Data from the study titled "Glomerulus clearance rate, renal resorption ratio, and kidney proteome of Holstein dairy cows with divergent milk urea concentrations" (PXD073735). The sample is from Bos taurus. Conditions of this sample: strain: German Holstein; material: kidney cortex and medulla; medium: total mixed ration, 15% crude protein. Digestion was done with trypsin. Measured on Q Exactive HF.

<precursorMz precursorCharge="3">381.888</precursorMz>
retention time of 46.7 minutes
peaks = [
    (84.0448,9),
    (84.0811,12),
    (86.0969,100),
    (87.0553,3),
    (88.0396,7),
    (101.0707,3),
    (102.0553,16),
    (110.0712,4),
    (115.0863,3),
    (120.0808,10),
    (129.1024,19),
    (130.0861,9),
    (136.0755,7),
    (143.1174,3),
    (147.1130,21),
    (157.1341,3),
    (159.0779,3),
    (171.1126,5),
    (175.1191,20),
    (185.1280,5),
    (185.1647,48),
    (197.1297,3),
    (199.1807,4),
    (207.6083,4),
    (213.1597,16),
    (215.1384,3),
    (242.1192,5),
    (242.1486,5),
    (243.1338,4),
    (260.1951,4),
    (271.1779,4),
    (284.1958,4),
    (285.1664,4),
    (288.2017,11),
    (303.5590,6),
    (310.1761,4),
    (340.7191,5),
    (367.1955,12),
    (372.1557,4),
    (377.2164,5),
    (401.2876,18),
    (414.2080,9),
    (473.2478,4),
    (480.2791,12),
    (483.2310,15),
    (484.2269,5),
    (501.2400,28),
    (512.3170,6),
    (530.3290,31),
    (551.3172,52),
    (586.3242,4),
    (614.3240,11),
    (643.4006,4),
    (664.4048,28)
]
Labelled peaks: 84.04 imm(E-H2O), 86.10 imm(L/I), 101.07 imm(Q), 102.06 imm(E), 175.12 y1, 207.61 b3 2+, 215.14 internal LE-CO, 242.12 b4-H2O 2+, 243.13 internal LE, 271.18 y2-NH3, 285.17 b2, 288.20 y2, 401.29 y3, 414.21 b3, 473.25 a4, 483.23 b4-H2O, 501.24 b4, 512.32 y4-H2O, 530.33 y4, 614.32 b5
Peptide: RQESLELIR
P(correct): 0.99
Other contenders: -
Chemical formula: C48H86N16O16; Matched intensity: 47%